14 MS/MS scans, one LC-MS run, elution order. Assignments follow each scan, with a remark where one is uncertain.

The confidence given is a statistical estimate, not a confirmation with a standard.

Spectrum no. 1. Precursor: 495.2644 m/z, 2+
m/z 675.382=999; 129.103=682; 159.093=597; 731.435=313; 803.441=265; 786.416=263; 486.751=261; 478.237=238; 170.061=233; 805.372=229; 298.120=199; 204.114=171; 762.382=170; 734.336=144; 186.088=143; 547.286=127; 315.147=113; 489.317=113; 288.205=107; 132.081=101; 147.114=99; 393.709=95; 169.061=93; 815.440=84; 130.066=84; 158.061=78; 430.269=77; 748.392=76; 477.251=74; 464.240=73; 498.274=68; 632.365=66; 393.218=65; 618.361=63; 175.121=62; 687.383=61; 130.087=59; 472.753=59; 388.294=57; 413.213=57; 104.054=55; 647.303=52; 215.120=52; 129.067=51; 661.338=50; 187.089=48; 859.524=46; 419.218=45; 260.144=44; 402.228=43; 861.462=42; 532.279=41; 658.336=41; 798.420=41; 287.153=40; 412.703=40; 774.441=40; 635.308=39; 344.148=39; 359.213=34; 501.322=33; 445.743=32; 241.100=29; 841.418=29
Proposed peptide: WQGESVRK, high, 99%
Backbone bonds with an ion: 5 of 7 | Taxon: Acididesulfobacillus acetoxydans
Identified fragments: 129.103 (y1-H2O+); 130.087 (y1-NH3+); 147.114 (y1+); 159.093 (imm W); 287.153 (a2+); 298.120 (b2-NH3+); 315.147 (b2+); 393.218 (y7-H2O++); 393.709 (y7-NH3++); 402.228 (y7++); 486.751 (precursor-NH3++); 489.317 (y4+); 618.361 (y5+); 675.382 (y6+); 786.416 (y7-NH3+); 803.441 (y7+)
Probably mixed in: GQASDEDIR, charge 2, m/z 495.73; its peaks: 175.121 (y1+); 186.088 (b2+); 288.205 (y2+); 532.279 (y4+); 647.303 (y5+); 734.336 (y6+); 805.372 (y7+)

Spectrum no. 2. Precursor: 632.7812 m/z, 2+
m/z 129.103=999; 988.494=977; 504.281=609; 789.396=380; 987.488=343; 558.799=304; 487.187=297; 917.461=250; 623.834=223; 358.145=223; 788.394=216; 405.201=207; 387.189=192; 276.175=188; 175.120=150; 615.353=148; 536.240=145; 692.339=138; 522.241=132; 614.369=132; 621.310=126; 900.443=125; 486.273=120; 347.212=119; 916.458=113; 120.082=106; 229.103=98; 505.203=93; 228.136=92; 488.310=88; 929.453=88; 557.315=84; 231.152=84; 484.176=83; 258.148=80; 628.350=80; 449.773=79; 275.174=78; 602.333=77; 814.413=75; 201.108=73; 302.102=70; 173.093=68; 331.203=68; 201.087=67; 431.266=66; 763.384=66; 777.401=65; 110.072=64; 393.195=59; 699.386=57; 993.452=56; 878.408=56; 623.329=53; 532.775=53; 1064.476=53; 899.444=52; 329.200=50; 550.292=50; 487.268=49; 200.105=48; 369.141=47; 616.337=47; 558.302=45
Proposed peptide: EAADDAAVEAM[Oxidation]R, fairly high, 90%
Backbone bonds with an ion: 9 of 11 | Taxon: Acididesulfobacillus acetoxydans
Identified fragments: 173.093 (a2+); 175.120 (y1+); 201.087 (b2+); 369.141 (b4-H2O+); 393.195 (y3+); 484.176 (b5-H2O+); 505.203 (y4-NH3+); 522.241 (y4+); 621.310 (y5+); 628.350 (y6-CH4SO+); 692.339 (y6+); 699.386 (y7-CH4SO+); 763.384 (y7+); 814.413 (y8-CH4SO+); 878.408 (y8+); 993.452 (y9+); 1064.476 (y10+)

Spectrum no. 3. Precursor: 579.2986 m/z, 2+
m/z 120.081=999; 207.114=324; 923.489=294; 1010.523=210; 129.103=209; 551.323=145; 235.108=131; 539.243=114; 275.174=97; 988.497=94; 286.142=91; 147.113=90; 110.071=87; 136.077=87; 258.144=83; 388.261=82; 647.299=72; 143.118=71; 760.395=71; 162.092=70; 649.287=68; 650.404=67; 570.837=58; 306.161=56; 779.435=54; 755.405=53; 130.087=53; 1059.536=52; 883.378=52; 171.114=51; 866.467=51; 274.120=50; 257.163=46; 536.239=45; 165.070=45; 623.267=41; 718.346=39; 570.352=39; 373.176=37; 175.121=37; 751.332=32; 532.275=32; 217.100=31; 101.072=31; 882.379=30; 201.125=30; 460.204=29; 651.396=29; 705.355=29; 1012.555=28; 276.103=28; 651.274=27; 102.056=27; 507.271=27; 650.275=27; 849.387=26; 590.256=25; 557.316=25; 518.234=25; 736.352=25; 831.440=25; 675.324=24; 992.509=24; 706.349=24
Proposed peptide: FSGSEVYIQK, high, 99%
Backbone bonds with an ion: 8 of 9 | Taxon: Acididesulfobacillus acetoxydans
Identified fragments: 101.072 (imm Q); 102.056 (imm E); 120.081 (imm F); 129.103 (y1-H2O+); 130.087 (y1-NH3+); 136.077 (imm Y); 147.113 (y1+); 207.114 (a2+); 217.100 (b2-H2O+); 235.108 (b2+); 257.163 (y2-H2O+); 258.144 (y2-NH3+); 274.120 (b3-H2O+); 275.174 (y2+); 373.176 (internal-GSEV); 388.261 (y3+); 551.323 (y4+); 779.435 (y6+); 866.467 (y7+); 923.489 (y8+); 992.509 (y9-H2O+); 1010.523 (y9+)
Probably mixed in: VADLIDANAEK, charge 2, m/z 579.81; its peaks: 171.114 (b2+); 286.142 (b3+); 532.275 (y5+); 988.497 (y9+); 1059.536 (y10+)

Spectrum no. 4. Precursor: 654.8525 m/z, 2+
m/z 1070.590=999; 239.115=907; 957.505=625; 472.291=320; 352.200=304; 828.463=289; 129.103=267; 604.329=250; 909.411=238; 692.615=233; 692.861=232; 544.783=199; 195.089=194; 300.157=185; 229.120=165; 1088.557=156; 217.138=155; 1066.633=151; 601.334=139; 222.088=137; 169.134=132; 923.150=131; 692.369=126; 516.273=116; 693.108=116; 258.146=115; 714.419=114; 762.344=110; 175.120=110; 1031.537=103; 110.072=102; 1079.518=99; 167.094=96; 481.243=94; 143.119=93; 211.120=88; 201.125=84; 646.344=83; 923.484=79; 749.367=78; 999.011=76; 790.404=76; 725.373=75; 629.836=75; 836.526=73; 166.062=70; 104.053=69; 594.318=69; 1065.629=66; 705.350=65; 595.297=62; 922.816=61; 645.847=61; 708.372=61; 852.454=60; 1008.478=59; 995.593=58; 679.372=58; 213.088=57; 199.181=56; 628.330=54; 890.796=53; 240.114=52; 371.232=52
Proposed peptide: THLENLEPLSR, high, 99%
Backbone bonds with an ion: 8 of 10 | Taxon: Acididesulfobacillus acetoxydans
Identified fragments: 110.072 (imm H); 175.120 (y1+); 201.125 (internal-LS); 211.120 (a2+); 239.115 (b2+); 352.200 (b3+); 472.291 (y4+); 481.243 (b4+); 601.334 (y5+); 604.329 (y10++); 645.847 (precursor-H2O++); 646.344 (precursor-NH3++); 708.372 (b6+); 714.419 (y6+); 828.463 (y7+); 957.505 (y8+); 1070.590 (y9+)
Probably mixed in: VEAVFNTDEGAR, charge 2, m/z 654.32; its peaks: 229.120 (b2+); 300.157 (b3+); 762.344 (y7+); 909.411 (y8+); 1008.478 (y9+); 1079.518 (y10+)

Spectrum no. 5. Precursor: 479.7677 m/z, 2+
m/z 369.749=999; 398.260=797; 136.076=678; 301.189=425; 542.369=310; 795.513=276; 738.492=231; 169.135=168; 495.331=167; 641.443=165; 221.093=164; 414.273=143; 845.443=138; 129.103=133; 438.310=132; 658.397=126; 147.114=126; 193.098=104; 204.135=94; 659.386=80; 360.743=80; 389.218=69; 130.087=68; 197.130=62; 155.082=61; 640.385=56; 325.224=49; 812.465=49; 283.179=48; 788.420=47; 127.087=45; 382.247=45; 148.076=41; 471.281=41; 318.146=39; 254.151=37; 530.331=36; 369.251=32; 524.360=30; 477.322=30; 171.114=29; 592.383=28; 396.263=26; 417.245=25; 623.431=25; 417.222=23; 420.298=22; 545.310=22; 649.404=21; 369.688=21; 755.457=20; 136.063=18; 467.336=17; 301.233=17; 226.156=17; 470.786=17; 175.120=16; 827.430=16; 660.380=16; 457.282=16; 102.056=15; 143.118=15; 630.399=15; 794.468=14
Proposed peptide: LGEEIIER, fairly high, 90%
Backbone bonds with an ion: 5 of 7 | Taxon: Acididesulfobacillus acetoxydans
Identified fragments: 102.056 (imm E); 143.118 (a2+); 171.114 (b2+); 175.120 (y1+); 417.245 (y3+); 530.331 (y4+); 788.420 (y6+); 827.430 (y7-H2O+); 845.443 (y7+)

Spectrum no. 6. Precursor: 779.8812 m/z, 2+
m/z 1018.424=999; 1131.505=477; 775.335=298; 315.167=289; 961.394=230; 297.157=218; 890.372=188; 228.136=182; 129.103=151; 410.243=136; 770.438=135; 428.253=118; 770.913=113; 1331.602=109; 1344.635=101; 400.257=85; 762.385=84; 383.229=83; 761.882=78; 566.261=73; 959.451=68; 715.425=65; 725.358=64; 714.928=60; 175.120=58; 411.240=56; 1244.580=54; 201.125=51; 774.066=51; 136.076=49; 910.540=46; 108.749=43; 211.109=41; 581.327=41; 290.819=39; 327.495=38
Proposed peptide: LNSLLGADGNEEGGRG, fairly high, 90%
Backbone bonds with an ion: 7 of 15 | Taxon: Acididesulfobacillus acetoxydans
Identified fragments: 201.125 (internal-SL); 211.109 (b2-NH3+); 228.136 (b2+); 297.157 (b3-H2O+); 315.167 (b3+); 400.257 (a4+); 410.243 (b4-H2O+); 428.253 (b4+); 566.261 (y12++); 581.327 (b6-NH3+); 775.335 (y8+); 890.372 (y9+); 961.394 (y10+); 1018.424 (y11+); 1131.505 (y12+); 1244.580 (y13+); 1331.602 (y14+)

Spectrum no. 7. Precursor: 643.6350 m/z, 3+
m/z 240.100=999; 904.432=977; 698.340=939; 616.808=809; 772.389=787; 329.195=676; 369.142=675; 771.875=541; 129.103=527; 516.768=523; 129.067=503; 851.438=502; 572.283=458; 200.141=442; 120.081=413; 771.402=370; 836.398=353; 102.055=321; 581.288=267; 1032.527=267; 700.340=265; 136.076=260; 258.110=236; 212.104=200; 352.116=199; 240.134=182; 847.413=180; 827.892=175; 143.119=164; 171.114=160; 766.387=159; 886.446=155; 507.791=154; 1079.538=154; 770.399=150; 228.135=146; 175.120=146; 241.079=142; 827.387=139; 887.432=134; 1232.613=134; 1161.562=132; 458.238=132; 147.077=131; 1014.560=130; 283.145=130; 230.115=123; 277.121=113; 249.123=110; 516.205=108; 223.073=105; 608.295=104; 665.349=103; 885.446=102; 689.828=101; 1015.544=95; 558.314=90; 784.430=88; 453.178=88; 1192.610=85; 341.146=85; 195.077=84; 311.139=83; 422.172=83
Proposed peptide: EQEFYAEKGFQNEPGR, high, 99%
Backbone bonds with an ion: 13 of 15 | Taxon: Acididesulfobacillus acetoxydans
Identified fragments: 102.055 (a1+); 120.081 (imm F); 136.076 (imm Y); 175.120 (y1+); 230.115 (a2+); 240.100 (b2-H2O+); 249.123 (internal-EF-CO); 258.110 (b2+); 277.121 (internal-EF); 283.145 (internal-FY-CO); 311.139 (internal-FY); 329.195 (y3+); 341.146 (internal-NEP); 369.142 (b3-H2O+); 458.238 (y4+); 516.768 (y9++); 572.283 (y5+); 581.288 (y10++); 608.295 (y11-NH3++); 616.808 (y11++); 689.828 (y12-NH3++); 698.340 (y12++); 700.340 (y6+); 771.875 (y13++); 827.387 (y14-H2O++); 827.892 (y14-H2O++ isotope); 836.398 (y14++); 847.413 (y7+); 904.432 (y8+); 1032.527 (y9+); 1161.562 (y10+); 1232.613 (y11+)

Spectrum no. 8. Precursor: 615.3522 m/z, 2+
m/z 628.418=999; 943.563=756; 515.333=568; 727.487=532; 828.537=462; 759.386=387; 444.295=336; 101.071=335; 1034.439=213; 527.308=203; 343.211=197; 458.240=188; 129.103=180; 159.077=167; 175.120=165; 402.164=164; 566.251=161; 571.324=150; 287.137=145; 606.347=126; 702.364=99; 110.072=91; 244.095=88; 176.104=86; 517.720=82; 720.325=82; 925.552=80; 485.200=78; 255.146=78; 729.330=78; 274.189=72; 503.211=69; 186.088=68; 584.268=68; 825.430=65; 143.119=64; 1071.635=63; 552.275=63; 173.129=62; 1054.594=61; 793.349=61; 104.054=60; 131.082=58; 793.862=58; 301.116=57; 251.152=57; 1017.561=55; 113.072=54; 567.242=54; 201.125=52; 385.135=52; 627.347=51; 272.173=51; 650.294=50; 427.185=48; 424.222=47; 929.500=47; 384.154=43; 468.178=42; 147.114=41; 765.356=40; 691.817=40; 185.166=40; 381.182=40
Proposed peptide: TGQDTVLAGIVR, high, 99%
Backbone bonds with an ion: 9 of 11 | Taxon: Acididesulfobacillus acetoxydans
Identified fragments: 101.071 (imm Q); 131.082 (a2+); 159.077 (b2+); 173.129 (internal-TV-CO); 175.120 (y1+); 186.088 (internal-GQ); 201.125 (internal-TV); 244.095 (internal-QD); 274.189 (y2+); 287.137 (b3+); 301.116 (internal-GQD); 384.154 (b4-H2O+); 385.135 (b4-NH3+); 402.164 (b4+); 444.295 (y4+); 485.200 (b5-H2O+); 503.211 (b5+); 515.333 (y5+); 527.308 (y10-H2O++); 584.268 (b6-H2O+); 606.347 (precursor-H2O++); 628.418 (y6+); 727.487 (y7+); 828.537 (y8+); 925.552 (y9-H2O+); 943.563 (y9+); 1054.594 (y10-NH3+)
Probably mixed in: IHDTEHWDPPATGAGIGMIDAPR, charge 4, m/z 615.05; its peaks: 251.152 (b2+); 272.173 (y2+); 343.211 (y3+); 458.240 (y4+); 571.324 (y5+); 702.364 (y6+); 759.386 (y7+); 1034.439 (b8+)

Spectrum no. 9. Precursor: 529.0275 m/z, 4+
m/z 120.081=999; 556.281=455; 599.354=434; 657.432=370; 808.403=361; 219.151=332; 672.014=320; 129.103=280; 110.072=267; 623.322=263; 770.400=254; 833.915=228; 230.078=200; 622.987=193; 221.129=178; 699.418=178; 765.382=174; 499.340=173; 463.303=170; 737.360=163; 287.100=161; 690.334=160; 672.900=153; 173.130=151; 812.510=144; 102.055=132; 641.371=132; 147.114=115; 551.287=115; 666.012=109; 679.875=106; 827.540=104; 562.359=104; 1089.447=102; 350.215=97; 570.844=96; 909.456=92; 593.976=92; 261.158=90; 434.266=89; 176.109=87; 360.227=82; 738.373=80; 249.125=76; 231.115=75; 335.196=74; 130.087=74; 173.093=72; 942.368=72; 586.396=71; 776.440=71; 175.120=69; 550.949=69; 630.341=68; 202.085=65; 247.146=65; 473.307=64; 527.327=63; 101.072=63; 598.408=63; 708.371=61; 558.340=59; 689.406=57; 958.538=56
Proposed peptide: VFSIHDMDDQILHKVTSK, high, 99%
Backbone bonds with an ion: 13 of 17 | Taxon: Acididesulfobacillus acetoxydans
Identified fragments: 101.072 (imm Q); 110.072 (imm H); 120.081 (imm F); 129.103 (y1-H2O+); 130.087 (y1-NH3+); 147.114 (y1+); 219.151 (a2+); 247.146 (b2+); 335.196 (y3+); 350.215 (y6++); 434.266 (y4+); 463.303 (y8++); 527.327 (y9++); 556.281 (y14+++); 562.359 (y5+); 593.976 (y15+++); 622.987 (y16+++); 623.322 (y16+++ isotope); 672.014 (y17+++); 699.418 (y6+); 765.382 (y13++); 812.510 (y7+); 833.915 (y14++)
Probably mixed in: NDGIAILVGGK, charge 2, m/z 528.81; its peaks: 230.078 (b2+); 261.158 (y3+); 287.100 (b3+); 360.227 (y4+); 473.307 (y5+); 586.396 (y6+); 657.432 (y7+); 827.540 (y9+)

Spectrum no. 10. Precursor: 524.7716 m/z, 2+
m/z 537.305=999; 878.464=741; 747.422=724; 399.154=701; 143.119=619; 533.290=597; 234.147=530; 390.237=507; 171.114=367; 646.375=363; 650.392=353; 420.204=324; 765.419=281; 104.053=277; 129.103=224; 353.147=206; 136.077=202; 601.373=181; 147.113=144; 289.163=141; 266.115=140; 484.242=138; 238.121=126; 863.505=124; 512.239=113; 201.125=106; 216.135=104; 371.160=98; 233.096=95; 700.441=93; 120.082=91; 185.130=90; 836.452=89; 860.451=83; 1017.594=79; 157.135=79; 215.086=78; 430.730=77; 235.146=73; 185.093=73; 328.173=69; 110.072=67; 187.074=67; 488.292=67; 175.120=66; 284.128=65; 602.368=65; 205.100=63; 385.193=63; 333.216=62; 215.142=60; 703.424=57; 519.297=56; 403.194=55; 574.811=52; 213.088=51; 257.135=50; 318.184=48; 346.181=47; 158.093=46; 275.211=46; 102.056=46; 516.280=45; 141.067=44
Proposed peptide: [Gln->pyro-Glu]-QTADIFGVSK, high, 99%
Backbone bonds with an ion: 8 of 9 | Taxon: Acididesulfobacillus acetoxydans
Identified fragments: 120.082 (imm F); 129.103 (y1-H2O+); 147.113 (y1+); 185.093 (a2+); 213.088 (b2+); 216.135 (y2-H2O+); 234.147 (y2+); 266.115 (b3-H2O+); 284.128 (b3+); 318.184 (internal-IFG); 333.216 (y3+); 371.160 (a4+); 390.237 (y4+); 399.154 (b4+); 484.242 (a5+); 512.239 (b5+); 519.297 (y5-H2O+); 537.305 (y5+); 650.392 (y6+); 765.419 (y7+); 836.452 (y8+)
Probably mixed in: AVMTLLMGGR, charge 2, m/z 524.79; its peaks: 171.114 (b2+); 175.120 (y1+); 289.163 (y3+); 420.204 (y4+); 533.290 (y5+); 646.375 (y6+); 747.422 (y7+); 878.464 (y8+)

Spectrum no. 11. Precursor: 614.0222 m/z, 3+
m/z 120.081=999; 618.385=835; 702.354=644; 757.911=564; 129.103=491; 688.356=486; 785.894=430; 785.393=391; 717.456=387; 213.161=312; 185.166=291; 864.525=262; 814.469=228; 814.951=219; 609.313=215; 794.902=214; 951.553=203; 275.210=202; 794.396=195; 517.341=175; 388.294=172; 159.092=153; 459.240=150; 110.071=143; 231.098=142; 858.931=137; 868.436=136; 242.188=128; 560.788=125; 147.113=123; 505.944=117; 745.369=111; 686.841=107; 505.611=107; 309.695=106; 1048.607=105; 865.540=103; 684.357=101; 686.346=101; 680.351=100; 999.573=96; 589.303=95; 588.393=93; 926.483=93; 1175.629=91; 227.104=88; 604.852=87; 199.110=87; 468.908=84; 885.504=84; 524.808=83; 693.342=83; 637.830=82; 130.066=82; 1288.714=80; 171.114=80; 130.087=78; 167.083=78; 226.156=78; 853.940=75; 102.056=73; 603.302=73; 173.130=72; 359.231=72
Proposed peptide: IVLPELSEEEIATLRK, fairly high, 90%
Backbone bonds with an ion: 5 of 15 | Taxon: Acididesulfobacillus acetoxydans
Identified fragments: 102.056 (imm E); 129.103 (y1-H2O+); 130.087 (y1-NH3+); 147.113 (y1+); 185.166 (a2+); 213.161 (b2+); 505.611 (y13+++); 505.944 (y13+++ isotope); 757.911 (y13++); 1175.629 (y10+); 1288.714 (y11+)
Probably mixed in: TPKLDELEHGPWPSFVTEIKK, charge 4, m/z 613.58; its peaks: 199.110 (b2+); 275.210 (y2+); 388.294 (y3+); 618.385 (y5+); 684.357 (b6+); 717.456 (y6+); 864.525 (y7+); 926.483 (b8+); 951.553 (y8+); 1048.607 (y9+)

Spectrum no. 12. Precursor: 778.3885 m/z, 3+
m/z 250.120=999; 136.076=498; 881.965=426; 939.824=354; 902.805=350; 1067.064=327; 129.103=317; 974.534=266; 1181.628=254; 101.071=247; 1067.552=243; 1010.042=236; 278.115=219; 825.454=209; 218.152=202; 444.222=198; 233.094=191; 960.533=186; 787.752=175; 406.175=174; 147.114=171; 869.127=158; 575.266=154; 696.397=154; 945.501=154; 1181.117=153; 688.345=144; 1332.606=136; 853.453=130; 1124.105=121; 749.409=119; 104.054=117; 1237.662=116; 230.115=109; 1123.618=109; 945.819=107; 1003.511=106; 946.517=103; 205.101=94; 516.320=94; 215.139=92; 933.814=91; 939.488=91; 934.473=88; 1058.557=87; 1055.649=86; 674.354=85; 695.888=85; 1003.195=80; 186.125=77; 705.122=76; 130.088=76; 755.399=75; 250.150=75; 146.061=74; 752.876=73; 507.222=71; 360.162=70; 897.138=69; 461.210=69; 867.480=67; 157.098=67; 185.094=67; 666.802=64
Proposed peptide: TTDVTGVITLPEGTEMIMPGDR, low, 60%; else anything else, low, 40%
Identified fragments: 104.054 (imm M); 185.094 (b2-H2O+); 444.222 (y4+); 575.266 (b6+); 666.802 (y12++); 688.345 (y6+); 1332.606 (y12+)

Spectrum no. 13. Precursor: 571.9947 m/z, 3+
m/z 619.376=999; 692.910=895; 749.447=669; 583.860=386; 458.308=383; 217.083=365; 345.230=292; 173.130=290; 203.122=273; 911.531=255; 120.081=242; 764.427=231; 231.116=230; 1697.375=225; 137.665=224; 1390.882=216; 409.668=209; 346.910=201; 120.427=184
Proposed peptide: TDLFALLARLPEAQR, fairly high, 90%
Backbone bonds with an ion: 4 of 14 | Taxon: Acididesulfobacillus acetoxydans
Identified fragments: 120.081 (imm F); 217.083 (b2+); 583.860 (y10++); 619.376 (y11++); 692.910 (y12++); 749.447 (y13++)

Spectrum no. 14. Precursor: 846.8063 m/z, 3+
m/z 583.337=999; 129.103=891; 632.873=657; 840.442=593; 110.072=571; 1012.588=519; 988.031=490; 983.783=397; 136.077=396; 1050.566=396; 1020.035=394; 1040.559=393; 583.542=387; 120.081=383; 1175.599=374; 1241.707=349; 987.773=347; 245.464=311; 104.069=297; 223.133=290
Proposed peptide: KVITDHSTIGIVVTTDGSITDIPR, low, 60%; else anything else, low, 40%
Identified fragments: 110.072 (imm H); 583.337 (b11++); 632.873 (b12++); 840.442 (y8-H2O+); 1020.035 (b20++); 1175.599 (y11+)

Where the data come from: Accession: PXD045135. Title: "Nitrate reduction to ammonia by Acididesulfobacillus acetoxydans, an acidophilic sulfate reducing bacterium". This sample is of Acididesulfobacillus acetoxydans origin. Sample details: strain: DSM 29876; material: cells; medium: anoxic basal medium with glycerol and yeast extract; time: mid-exponential phase; treatment: nitrate as electron acceptor (20 mM nitrate). The sample was digested using trypsin. The measurements used Orbitrap Exploris 480 as the mass spectrometer and HCD for fragmentation.